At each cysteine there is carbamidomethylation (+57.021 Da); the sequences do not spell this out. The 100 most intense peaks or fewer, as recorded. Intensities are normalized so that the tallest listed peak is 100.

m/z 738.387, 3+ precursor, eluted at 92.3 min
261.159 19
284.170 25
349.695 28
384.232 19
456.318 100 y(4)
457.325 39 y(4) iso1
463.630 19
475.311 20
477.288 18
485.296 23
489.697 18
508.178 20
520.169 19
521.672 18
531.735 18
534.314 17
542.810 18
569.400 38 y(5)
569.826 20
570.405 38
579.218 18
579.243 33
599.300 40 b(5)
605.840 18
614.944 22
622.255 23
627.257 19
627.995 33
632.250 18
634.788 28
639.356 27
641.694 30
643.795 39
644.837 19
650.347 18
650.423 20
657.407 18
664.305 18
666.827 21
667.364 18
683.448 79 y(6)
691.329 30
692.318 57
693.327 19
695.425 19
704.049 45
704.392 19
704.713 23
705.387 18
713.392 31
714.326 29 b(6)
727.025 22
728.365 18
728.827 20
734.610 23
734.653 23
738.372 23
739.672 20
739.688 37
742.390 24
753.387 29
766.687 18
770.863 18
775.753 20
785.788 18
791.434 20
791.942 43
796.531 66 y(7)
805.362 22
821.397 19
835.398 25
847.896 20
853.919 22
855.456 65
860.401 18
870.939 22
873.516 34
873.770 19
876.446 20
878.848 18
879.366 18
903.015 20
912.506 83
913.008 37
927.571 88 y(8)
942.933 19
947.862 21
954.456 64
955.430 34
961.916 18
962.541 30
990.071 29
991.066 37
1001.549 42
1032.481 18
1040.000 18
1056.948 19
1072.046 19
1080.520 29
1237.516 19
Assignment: AINWNDIDNETMLNLPVLK
Chance of being right: 90%
Chemical formula: C98H157N25O31S
Theoretical neutral mass: 2212.1198 Da
Explained intensity: 17%
Bond coverage: 7 of 18
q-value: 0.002
Precursor neutral mass: 2212.139 Da

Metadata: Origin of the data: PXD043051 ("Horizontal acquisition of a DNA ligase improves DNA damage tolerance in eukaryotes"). The sample originates from Adineta vaga. Sample details: material: whole animal soluble protein extract. Protease: trypsin. Instrument for these spectra: timsTOF Pro.